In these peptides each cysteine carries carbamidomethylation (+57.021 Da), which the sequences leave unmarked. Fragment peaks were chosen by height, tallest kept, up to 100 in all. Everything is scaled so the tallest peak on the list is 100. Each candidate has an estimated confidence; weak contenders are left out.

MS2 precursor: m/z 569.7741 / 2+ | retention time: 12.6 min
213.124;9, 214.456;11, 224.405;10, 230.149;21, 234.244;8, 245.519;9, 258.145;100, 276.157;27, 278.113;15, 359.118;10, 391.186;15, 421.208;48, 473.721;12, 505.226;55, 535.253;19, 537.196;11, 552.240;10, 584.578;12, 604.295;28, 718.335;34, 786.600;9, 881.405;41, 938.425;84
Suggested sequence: K(+72.02)GYNVNDEK, 75%
Measured neutral mass: 1137.534 Da
Peak identities: a2+ (230.149), b2+ (258.145), y2+ (276.157), internal-YN (278.113), internal-NDE (359.118), y3+ (391.186), b3+ (421.208), y4+ (505.226), b4+ (535.253), y5+ (604.295), y6+ (718.335), y7+ (881.405), y8+ (938.425)

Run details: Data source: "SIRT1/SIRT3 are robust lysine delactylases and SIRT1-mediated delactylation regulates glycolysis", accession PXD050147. Origin (species): Homo sapiens. Recorded for this sample: strain: HepG2; material: cells; health: hepatoblastoma; genotype: SIRT1 knockout; extract: lysine lactylation peptide enrichment (pan anti-Kla). Digestion enzyme: trypsin. Setup: Q Exactive HF, HCD.